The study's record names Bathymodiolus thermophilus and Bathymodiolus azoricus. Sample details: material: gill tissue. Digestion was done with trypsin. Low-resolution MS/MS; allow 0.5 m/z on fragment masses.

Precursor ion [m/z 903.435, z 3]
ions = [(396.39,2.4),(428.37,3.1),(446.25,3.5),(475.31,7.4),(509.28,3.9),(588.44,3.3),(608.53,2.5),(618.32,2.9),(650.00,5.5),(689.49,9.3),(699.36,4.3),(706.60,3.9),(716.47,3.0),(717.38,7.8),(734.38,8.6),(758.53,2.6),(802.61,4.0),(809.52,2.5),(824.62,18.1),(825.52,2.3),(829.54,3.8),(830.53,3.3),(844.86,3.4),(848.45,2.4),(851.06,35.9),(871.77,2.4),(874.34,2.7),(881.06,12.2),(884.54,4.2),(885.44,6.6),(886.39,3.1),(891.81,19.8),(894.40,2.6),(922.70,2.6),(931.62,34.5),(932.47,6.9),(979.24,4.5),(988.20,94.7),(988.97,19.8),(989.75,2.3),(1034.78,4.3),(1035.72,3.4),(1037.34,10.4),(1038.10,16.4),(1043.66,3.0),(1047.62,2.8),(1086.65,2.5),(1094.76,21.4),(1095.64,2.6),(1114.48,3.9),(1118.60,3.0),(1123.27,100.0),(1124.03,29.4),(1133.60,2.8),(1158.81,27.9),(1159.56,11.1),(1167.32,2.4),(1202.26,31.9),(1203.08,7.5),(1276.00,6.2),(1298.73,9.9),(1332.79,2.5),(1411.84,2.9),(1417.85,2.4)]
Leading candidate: ASFSAGNVITIDDTTATHQAEAASAMK (confidence 0.99)
Modified residues: none | Chemical formula: C113H182N32O43S | Theoretical neutral mass: 2707.2759 Da | Share of listed intensity explained: 64% | Backbone bonds with an ion: 10 of 26 | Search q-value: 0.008 | Neutral mass: 2707.283 Da
Matched peaks:
b5-H2O 446.25
b7-NH3 618.32
y7-H2O 689.49
b8-NH3 717.38
b8 734.38
y16++ or b17-H2O++ 824.62
y25+++ 851.06
y17++ 881.06
y18++ 931.62
y19++ 988.20
y20++ 1037.34
y21++ 1094.76
y22++ 1123.27
y23++ 1158.81
b12-NH3 1159.56
y24++ 1202.26
y14 1417.85